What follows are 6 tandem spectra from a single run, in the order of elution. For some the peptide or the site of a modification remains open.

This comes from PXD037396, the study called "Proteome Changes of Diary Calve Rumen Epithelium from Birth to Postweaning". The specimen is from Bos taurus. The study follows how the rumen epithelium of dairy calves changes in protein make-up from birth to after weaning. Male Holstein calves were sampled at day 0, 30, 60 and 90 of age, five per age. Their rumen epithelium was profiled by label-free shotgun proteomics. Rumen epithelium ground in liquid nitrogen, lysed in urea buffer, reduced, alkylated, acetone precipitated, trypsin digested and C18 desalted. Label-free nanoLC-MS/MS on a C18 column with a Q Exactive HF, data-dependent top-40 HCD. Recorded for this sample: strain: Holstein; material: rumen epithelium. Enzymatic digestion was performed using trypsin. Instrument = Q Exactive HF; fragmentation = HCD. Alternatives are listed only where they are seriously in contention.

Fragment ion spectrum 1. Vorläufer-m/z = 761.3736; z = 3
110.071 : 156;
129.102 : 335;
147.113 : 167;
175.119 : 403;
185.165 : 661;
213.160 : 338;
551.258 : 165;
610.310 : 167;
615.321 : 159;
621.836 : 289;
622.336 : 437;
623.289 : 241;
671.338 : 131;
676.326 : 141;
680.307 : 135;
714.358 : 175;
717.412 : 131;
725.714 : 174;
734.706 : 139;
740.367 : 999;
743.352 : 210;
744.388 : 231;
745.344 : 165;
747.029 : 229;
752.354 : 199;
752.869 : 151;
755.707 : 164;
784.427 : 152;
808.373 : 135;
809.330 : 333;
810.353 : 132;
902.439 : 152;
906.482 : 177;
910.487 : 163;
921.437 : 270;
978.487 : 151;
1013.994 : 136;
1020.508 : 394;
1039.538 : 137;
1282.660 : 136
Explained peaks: 147.113 y1; 551.258 y4; 809.330 y6; 213.160 b2; 1020.508 b9; 129.102 y1-H2O; 623.289 y10-NH3++; 185.165 a2; 755.707 precursor-NH3+++; 110.071 Imm-H
Assignment: VLGQHLDQEPAKR(+0.98)EEQM(+15.99)EK
Confidence: doubtful, 30%

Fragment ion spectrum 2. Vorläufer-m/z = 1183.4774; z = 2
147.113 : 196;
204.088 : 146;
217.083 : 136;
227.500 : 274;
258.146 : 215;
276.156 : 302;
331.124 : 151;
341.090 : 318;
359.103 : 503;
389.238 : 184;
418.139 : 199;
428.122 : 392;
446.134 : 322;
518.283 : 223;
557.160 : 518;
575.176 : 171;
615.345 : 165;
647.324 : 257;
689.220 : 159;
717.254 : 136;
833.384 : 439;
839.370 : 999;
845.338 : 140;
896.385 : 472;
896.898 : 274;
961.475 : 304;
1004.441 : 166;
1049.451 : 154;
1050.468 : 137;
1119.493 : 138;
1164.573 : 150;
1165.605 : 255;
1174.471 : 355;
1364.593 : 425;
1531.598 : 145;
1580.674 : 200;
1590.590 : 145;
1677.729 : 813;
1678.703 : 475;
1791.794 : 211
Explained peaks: 147.113 y1; 276.156 y2; 389.238 y3; 518.283 y4; 647.324 y5; 833.384 y7; 961.475 y8; 1364.593 y11; 1580.674 y13; 1677.729 y14; 839.370 y14++; 1791.794 y15; 896.385 y15++; 1004.441 y17++; 359.103 b3; 446.134 b4; 575.176 b5; 689.220 b6; 1590.590 b14; 258.146 y2-H2O; 341.090 b3-H2O; 428.122 b4-H2O; 557.160 b5-H2O; 418.139 a4; 1174.471 precursor-H2O++; 217.083 internal SE; 331.124 internal SEN; 717.254 internal PSEC(+57.02)QD
Assignment: C(+57.02)SQ(-17.03)SENPSEC(+57.02)QDKGEEELEK
Confidence: leaning, 75%

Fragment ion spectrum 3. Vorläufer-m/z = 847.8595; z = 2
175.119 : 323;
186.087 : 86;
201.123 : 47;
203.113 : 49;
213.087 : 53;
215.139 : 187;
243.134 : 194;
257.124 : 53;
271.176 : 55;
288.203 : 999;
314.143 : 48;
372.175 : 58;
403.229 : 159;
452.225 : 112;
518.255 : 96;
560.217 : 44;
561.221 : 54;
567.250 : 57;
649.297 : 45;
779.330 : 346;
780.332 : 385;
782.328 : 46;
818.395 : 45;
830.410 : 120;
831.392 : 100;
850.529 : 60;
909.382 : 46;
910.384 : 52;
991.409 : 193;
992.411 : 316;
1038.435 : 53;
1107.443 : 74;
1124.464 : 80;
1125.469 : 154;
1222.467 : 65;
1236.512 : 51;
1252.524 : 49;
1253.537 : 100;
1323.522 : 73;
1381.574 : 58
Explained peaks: 175.119 y1; 518.255 y4; 649.297 y5; 780.332 y6; 909.382 y7; 1124.464 y9; 1252.524 y10; 1381.574 y11; 186.087 b3; 314.143 b4; 1107.443 y9-NH3; 257.124 internal AGQ; 910.384 y7 M+1
Assignment: GAGQQ(+0.98)QSQEMMEVDR
Confidence: leaning, 75%
Runners-up: GAGQQQSQ(+0.98)EMMEVDR [doubtful, 20%]

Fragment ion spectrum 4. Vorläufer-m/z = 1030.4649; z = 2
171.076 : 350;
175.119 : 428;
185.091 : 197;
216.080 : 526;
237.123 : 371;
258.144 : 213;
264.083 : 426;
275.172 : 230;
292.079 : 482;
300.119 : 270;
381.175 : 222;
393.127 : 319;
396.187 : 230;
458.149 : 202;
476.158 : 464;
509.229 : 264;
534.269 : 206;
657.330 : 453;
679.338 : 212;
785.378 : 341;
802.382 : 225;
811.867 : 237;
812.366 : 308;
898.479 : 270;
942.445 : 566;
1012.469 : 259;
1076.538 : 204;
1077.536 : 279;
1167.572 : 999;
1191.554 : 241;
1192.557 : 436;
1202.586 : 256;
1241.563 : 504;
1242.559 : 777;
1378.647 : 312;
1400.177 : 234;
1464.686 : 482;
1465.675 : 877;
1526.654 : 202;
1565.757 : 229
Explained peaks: 275.172 y2; 534.269 y4; 1076.538 y9; 1191.554 y10; 1464.686 y12; 292.079 b2; 393.127 b3; 258.144 y2-NH3; 476.158 b4-H2O; 264.083 a2; 1077.536 y9 M+1; 1192.557 y10 M+1
Assignment: C(+57.02)MTTVSWDGDKLEC(+57.02)VQK selected as M+3
Confidence: fairly confident, 90%
Mods: carbamidomethylation on C1 and carbamidomethylation on C14
Elemental formula: C85H137N23O30S3
Explained intensity: 28%

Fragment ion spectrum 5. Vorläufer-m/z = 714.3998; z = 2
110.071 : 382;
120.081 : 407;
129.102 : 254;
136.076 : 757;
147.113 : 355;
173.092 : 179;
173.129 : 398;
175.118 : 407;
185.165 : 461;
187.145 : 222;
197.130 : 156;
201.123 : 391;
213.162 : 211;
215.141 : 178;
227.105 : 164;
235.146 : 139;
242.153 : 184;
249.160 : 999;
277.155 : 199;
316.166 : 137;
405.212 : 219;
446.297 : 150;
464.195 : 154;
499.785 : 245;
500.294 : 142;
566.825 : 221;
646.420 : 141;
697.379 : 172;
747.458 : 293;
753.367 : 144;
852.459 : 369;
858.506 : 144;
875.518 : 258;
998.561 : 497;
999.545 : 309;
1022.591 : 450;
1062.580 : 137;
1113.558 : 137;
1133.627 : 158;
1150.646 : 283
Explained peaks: 147.113 y1; 446.297 y4; 646.420 y6; 747.458 y7; 875.518 y8; 1022.591 y9; 1150.646 y10; 277.155 b2; 405.212 b3; 129.102 y1-H2O; 1133.627 y10-NH3; 566.825 y10-H2O++; 249.160 a2; 173.129 internal TV-CO; 201.123 internal TV; 120.081 Imm-F; 136.076 Imm-Y
Assignment: YIQFQTTVLSVK selected as M+1
Confidence: confident, 99%
Mods: none
Elemental formula: C67H107N15O19
Explained intensity: 53%

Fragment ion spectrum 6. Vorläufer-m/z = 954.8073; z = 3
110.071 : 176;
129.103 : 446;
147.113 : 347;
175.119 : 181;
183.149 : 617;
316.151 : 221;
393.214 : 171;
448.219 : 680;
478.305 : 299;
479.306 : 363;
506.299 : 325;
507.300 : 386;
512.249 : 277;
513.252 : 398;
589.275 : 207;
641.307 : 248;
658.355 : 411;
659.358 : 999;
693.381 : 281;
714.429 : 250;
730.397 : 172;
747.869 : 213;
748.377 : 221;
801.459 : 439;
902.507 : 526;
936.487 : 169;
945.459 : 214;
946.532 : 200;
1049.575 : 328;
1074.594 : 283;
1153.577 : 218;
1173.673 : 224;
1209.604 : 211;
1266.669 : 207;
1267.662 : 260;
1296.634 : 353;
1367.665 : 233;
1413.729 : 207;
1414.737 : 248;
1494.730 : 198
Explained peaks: 175.119 y1; 714.429 y7; 801.459 y8; 902.507 y9; 1049.575 y10; 1209.604 y11; 1296.634 y12; 1494.730 y14; 747.869 y14++; 1367.665 b16; 1153.577 y22-NH3++; 129.103 a2; 110.071 Imm-H; 748.377 y14++ M+1
Assignment: GVGGGGGPLSHLYAGSPTSC(+57.02)FTSGLQAGLR selected as M+1
Confidence: fairly confident, 90%
Mods: carbamidomethylation on C20
Elemental formula: C123H193N37O40S
Explained intensity: 32%